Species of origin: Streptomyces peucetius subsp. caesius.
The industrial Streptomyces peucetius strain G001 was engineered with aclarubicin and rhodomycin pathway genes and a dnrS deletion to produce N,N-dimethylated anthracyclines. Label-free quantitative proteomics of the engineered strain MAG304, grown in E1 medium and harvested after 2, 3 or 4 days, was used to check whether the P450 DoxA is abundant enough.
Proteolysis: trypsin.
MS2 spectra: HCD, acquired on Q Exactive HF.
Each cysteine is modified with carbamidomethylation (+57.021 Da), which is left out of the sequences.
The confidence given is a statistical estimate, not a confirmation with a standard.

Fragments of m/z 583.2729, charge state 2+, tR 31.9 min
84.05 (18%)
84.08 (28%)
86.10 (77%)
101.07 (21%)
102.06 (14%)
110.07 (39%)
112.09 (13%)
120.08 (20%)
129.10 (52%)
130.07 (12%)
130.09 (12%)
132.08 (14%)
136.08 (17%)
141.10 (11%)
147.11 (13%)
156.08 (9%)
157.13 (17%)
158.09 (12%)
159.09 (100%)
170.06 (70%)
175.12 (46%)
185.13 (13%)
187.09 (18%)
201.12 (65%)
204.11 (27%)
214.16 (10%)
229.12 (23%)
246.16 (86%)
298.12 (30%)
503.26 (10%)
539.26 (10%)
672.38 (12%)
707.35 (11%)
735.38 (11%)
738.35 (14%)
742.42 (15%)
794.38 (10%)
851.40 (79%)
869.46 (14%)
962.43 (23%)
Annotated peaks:
y1: 175.12
y2: 246.16
y5: 503.26
y7: 707.35
y8: 794.38
y9: 851.40
y1-NH3: 158.09
y10-NH3: 962.43
b2-NH3: 298.12
Imm-Q-NH3: 84.05
Imm-Q: 101.07
Imm-R-NH3: 112.09
Imm-F: 120.08
Imm-W: 159.09
Proposed peptide: WQGSGFAADAR
Match confidence: confident, 99%
Other contenders: -
Formula: C51H72N16O16 | Intensity explained: 44% | Bonds covered: 6 of 10 | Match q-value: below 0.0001 | Measured neutral mass: 1164.531 Da | Order not fixed by the main ion series: W1-Q2, G5-F6, A7-D9